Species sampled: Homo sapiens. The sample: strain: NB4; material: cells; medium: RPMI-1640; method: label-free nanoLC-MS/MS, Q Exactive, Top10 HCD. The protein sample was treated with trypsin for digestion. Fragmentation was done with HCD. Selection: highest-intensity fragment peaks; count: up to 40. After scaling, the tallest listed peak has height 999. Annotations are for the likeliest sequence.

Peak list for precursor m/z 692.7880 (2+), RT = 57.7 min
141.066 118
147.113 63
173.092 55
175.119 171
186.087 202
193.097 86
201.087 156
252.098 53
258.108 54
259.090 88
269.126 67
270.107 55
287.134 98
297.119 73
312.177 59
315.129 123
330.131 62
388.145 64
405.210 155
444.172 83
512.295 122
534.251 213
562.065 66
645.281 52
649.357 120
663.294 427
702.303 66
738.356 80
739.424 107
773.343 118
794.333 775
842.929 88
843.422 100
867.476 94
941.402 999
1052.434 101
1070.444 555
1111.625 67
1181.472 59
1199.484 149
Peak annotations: int(AE-CO) at 173.092, y1 at 175.119, b3 at 186.087, int(AE) at 201.087, int(GAE) at 258.108, int(EQ[Deamidated]) at 259.090, y2-NH3 at 287.134, b4-H2O at 297.119, b4 at 315.129, int(AEQ[Deamidated]) at 330.131, y3 at 405.210, b5 at 444.172, y4 at 534.251, y5-H2O at 645.281, y5 at 663.294, y6 at 794.333, y7 at 941.402, y8-H2O at 1052.434, y8 at 1070.444, y9-H2O at 1181.472, y9 at 1199.484
Assignment: GGAEQ[Deamidated]FMEETER
Estimated probability: 99%
Modifications: deamidation on Q5
Calculated mass: 1383.5613 Da
Matched intensity: 74%
From protein: T-complex protein 1 subunit eta (CCT7, Q99832)
Residues: 376-387
Observed mass: 1383.561 Da
Order not fixed by the main ion series: G1-A3, T10-E11